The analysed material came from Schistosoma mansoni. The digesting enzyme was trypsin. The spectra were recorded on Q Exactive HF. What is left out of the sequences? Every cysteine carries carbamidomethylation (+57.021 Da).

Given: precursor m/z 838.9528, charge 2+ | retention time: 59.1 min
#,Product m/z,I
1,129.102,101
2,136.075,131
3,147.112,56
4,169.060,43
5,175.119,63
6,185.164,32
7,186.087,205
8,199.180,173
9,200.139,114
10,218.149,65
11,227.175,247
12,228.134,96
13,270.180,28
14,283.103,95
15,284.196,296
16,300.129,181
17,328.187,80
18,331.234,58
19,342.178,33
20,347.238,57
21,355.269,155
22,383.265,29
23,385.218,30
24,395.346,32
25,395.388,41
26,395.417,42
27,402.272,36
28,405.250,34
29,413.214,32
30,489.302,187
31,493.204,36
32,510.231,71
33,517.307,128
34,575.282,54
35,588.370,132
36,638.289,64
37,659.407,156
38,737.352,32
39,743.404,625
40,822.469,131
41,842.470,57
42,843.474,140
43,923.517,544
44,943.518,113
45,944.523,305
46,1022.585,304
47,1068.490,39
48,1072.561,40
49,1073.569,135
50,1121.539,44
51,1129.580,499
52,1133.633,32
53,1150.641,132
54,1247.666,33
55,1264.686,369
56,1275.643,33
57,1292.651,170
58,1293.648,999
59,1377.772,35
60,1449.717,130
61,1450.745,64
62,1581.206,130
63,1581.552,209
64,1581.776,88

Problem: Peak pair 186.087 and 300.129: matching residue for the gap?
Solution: For a gap of 114.042, the match is asparagine (N), with residue mass 114.043.

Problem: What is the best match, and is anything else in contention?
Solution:
1. GQNLNQVTYAVSALAK: high

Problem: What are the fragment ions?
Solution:
923.517,y9+
1264.686,y12+
1022.585,y10+
186.087,b2+
489.302,y5+
300.129,b3+
659.407,y7+
588.370,y6+
1150.641,y11+
822.469,y8+
136.075,imm. Y
200.139,y2-H2O+
129.102,y1-H2O+
283.103,b3-NH3+
510.231,b5-NH3+
218.149,y2+
638.289,b6-NH3+
331.234,y3+
147.112,y1+
169.060,b2-NH3+
402.272,y4+
1377.772,y13+
1247.666,y12-NH3+
342.178,int NLN
737.352,b7-NH3+
413.214,b4+
385.218,a4+
Probably mixed in: LLGVYGETVPEAGLTR [z=2] - y1+ 175.119, b2+ 227.175, b3+ 284.196, b4+ 383.265, y5+ 517.307, y7+ 743.404, y8+ 842.470, y9+ 943.518, y10+ 1072.561, y11+ 1129.580, y12+ 1292.651